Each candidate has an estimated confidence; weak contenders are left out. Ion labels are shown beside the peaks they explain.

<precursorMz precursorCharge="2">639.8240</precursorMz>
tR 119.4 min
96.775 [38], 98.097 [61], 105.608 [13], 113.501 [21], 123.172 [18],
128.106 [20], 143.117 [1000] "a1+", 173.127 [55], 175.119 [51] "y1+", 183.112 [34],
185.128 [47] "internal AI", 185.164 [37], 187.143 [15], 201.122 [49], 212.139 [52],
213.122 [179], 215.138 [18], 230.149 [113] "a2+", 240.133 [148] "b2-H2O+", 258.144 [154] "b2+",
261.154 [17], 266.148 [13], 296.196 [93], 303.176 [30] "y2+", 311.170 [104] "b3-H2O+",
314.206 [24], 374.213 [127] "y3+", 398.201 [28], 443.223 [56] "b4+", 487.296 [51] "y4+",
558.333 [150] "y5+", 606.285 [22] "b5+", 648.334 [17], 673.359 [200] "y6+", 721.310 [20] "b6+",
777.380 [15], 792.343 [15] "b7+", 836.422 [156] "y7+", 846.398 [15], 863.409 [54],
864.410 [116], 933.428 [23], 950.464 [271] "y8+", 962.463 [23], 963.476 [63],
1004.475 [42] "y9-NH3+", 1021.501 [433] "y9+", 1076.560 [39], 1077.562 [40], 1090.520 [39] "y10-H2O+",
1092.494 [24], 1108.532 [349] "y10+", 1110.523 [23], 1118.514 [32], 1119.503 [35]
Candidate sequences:
- (cam)-LSANYDAIAQR (likely)

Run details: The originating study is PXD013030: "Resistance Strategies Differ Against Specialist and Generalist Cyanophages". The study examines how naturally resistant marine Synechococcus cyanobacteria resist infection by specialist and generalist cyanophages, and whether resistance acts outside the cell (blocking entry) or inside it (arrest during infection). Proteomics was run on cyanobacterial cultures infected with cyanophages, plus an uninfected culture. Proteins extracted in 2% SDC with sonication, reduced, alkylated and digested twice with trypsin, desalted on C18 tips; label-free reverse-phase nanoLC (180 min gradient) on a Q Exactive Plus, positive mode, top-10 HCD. Sample conditions: organism: Synechococcus; treatment: cyanophage infection. The peptides result from digestion with trypsin. Fragmentation | HCD.